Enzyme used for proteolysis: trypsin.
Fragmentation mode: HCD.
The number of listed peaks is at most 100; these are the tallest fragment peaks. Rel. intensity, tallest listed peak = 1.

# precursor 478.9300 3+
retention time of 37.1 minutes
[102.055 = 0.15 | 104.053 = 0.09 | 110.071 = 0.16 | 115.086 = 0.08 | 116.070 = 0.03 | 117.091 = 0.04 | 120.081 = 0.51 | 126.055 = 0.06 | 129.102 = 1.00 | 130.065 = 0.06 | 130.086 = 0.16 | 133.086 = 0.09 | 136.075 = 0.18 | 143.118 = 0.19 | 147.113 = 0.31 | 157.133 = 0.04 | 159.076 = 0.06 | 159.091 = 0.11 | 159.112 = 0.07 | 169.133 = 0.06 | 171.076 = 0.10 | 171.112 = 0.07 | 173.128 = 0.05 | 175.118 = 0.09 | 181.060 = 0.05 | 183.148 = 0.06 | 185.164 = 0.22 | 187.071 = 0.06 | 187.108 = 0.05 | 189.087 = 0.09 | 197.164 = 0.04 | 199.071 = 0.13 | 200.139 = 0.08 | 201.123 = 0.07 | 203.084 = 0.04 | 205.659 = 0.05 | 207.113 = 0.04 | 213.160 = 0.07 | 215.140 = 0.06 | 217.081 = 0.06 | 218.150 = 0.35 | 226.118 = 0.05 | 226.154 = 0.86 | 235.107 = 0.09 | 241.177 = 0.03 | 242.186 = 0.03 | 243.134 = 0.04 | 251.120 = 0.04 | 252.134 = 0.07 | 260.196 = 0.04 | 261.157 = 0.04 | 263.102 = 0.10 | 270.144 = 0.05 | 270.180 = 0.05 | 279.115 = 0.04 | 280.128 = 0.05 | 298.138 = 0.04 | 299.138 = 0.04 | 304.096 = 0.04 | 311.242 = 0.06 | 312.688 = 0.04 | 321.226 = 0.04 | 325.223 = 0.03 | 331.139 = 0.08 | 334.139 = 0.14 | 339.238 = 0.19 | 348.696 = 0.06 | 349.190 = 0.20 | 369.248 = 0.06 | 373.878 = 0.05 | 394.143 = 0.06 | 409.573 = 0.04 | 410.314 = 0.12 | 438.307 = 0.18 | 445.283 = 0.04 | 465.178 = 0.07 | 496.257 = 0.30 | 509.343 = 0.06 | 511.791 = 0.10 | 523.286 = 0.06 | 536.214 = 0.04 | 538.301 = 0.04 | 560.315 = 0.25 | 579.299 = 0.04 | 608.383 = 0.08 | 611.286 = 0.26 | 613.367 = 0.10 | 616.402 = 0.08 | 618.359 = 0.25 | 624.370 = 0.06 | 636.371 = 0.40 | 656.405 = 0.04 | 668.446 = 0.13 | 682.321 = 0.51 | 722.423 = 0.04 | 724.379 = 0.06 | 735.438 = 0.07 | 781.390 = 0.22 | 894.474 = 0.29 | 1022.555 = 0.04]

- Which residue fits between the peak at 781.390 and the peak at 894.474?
  gap=113.084; residue=leucine or isoleucine (L/I); residue mass=113.084

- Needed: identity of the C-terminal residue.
  Lysine [K].

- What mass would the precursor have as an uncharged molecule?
  By the relation M = (m/z − 1.00728) × 3, M is 1433.768 Da.

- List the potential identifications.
  ESVPKLVADFMAK
Confidence in the match: 0.90

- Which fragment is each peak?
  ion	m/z
a1	102.055
imm. M	104.053
imm. F	120.081
y1-H2O	129.102
y1-NH3	130.086
y1	147.113
a2	189.087
b2-H2O	199.071
y2-H2O	200.139
y2-NH3	201.123
b2	217.081
y2	218.150
b3-H2O	298.138
internal-VPK	325.223
internal-ADF	334.139
internal-PKL	339.238
y3	349.190
y10(3+)	373.878
internal-DFM	394.143
internal-VPKL	438.307
internal-ADFM	465.178
y4	496.257
internal-PKLVA	509.343
y9(2+)	511.791
b5-H2O	523.286
y10(2+)	560.315
y5	611.286
internal-PKLVAD	624.370
b6-H2O	636.371
y6	682.321
b7-H2O	735.438
y7	781.390
y8	894.474